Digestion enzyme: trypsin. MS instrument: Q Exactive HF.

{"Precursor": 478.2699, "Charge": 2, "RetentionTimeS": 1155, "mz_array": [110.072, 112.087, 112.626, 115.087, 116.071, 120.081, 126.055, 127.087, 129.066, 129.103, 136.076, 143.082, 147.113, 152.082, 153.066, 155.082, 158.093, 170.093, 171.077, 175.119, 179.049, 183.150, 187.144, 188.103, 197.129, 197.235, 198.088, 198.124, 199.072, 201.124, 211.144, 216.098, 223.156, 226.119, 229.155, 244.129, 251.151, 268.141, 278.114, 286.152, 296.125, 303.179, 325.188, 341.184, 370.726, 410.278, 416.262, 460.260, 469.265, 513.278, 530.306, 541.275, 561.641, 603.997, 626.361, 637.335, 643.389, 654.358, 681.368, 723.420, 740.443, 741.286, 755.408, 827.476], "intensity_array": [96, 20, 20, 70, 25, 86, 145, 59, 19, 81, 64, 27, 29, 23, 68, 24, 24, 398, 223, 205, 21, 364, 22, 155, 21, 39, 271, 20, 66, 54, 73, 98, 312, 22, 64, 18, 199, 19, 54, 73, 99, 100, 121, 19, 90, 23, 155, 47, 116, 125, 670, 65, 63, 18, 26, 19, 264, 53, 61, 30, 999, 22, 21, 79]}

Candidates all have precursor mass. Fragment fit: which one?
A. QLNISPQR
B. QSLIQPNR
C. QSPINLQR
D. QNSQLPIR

C, QSPINLQR. Matched b and y ions: 3 for A, 5 for B, 9 for C and 2 for D.

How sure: near certain, 99%
Peak annotations: 112.087 imm R-NH3 | 158.093 y1-NH3 | 175.119 y1 | 183.150 internal PI-CO | 188.103 a2 | 198.088 b2-H2O | 199.072 b2-NH3 | 211.144 internal PI | 216.098 b2 | 286.152 y2-NH3 | 296.125 b3-NH3 | 303.179 y2 | 325.188 internal PIN | 370.726 y6++ | 416.262 y3 | 469.265 prec-H2O++ | 513.278 y4-NH3 | 530.306 y4 | 626.361 y5-NH3 | 643.389 y5 | 723.420 y6-NH3 | 740.443 y6 | 827.476 y7